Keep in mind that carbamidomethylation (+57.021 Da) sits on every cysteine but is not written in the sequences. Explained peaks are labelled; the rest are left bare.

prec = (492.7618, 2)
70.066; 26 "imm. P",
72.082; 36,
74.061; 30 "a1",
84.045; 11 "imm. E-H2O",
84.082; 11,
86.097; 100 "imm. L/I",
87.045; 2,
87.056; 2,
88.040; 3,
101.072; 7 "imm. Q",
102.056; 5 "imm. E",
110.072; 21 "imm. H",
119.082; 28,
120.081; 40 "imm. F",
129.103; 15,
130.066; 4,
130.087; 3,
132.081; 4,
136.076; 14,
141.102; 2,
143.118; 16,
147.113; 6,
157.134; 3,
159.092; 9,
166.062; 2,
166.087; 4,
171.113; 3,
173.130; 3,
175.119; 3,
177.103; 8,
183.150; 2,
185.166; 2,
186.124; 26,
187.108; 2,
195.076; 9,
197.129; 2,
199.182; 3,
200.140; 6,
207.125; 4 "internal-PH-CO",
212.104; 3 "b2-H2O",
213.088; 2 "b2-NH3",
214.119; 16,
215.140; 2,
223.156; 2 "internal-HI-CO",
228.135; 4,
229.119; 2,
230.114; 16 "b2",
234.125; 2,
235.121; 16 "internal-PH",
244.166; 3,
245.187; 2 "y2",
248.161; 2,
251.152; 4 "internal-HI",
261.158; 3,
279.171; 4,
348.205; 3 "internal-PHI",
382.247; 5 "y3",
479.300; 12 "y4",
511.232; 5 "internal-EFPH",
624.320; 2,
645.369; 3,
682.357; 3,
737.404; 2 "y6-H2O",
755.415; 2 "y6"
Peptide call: TQEFPHIL - possible, 50%
Neutral mass: 983.509 Da

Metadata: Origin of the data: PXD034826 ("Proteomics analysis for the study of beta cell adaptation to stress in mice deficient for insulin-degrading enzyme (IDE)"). The sample was sourced from Mus musculus. Recorded for this sample: strain: NOD; material: pancreatic islets. Digestion was done with trypsin. The mass spectrometer used for acquisition was timsTOF. Peaks come from MaxQuant's processed lists, in which most multiply charged fragments are given as 1+.